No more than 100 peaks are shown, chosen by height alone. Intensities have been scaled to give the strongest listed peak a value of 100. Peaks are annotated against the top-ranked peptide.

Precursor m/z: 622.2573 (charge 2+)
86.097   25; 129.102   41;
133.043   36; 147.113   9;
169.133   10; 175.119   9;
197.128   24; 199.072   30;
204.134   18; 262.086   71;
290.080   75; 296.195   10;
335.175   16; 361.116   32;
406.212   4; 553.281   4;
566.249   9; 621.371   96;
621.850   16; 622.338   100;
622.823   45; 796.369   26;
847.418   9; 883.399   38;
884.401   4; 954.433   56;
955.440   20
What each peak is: y1-H2O at 129.102, a1 at 133.043, y1 at 147.113, y2 at 204.134, a2 at 262.086, b2 at 290.080, y3 at 335.175, b3 at 361.116, y4 at 406.212, y5 at 553.281, y8 at 796.369, y9 at 883.399, y9 iso1 at 884.401, y10 at 954.433, y10 iso1 at 955.440
Candidate: C[Carbamidomethyl]EASGADFAMGK
P(correct): 99%
PTMs: carbamidomethylation on C1
Chemical formula: C50H78N14O19S2
Calculated mass: 1242.5009 Da
Precursor mass error: -0.7 ppm
Bond coverage: 8 of 11
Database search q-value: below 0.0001
Source protein: Lipoprotein (PP_2462, Q88K30)
Protein's organism: Pseudomonas putida

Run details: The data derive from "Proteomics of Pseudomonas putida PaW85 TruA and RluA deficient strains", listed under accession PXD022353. Organism: Pseudomonas putida KT2440. The sample: strain: PaW85 (KT2440 isogenic); material: whole cells; genotype: wild type; medium: M9 glucose + casamino acids; time: mid-log phase. Peptides were generated by digestion with trypsin. Recorded on LTQ Orbitrap XL.